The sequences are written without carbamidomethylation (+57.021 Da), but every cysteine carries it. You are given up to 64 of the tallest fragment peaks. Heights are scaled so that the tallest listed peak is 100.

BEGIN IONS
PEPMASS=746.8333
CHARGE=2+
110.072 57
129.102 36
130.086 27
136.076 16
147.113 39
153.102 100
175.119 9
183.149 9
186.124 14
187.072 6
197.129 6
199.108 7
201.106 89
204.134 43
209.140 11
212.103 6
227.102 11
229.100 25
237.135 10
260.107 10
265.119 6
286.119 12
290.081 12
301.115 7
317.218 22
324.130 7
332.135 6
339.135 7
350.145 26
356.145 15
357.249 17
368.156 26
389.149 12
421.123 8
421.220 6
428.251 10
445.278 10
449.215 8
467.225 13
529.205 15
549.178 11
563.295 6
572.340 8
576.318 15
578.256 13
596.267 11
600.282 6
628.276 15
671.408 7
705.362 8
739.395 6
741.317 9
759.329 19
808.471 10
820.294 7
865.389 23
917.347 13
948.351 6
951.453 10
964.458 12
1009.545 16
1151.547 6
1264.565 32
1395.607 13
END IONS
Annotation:
m/z 147.11: y1
m/z 204.13: y2
m/z 317.22: y3
m/z 445.28: y4
m/z 576.32: y5
m/z 705.36: y6
m/z 865.39: y7
m/z 964.46: y8
m/z 1264.57: y12
m/z 1395.61: y13
m/z 229.10: b2
m/z 286.12: b3
m/z 529.21: b6
m/z 628.28: b7
m/z 917.35: b9
m/z 129.10: y1-H2O
m/z 130.09: y1-NH3
m/z 186.12: y2-H2O
m/z 428.25: y4-NH3
m/z 201.11: a2
m/z 600.28: a7
m/z 187.07: int. GE
m/z 260.11: int. VC
m/z 290.08: int. CE
m/z 301.12: int. GGGE
m/z 389.15: int. EVC
m/z 421.12: int. CEM
m/z 549.18: int. CEMQ
Suggested sequence: PMGGGEVCEMQIGK
Match probability: 99%
Elemental formula: C60H101N17O21S3; Precursor error: +0.0 ppm; Matched intensity: 51%; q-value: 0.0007

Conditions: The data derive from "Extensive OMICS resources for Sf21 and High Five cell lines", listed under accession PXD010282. Species in the dataset: Spodoptera frugiperda and Trichoplusia ni. The sample: strain: Sf21; material: cells; extract: tryptic peptides, high pH reversed-phase prefractionated; method: MaxQuant Andromeda peak list, HCD FTMS. Digestion of the proteins employed trypsin. Where isotope peaks gave a fragment's charge, it was converted to its singly charged m/z.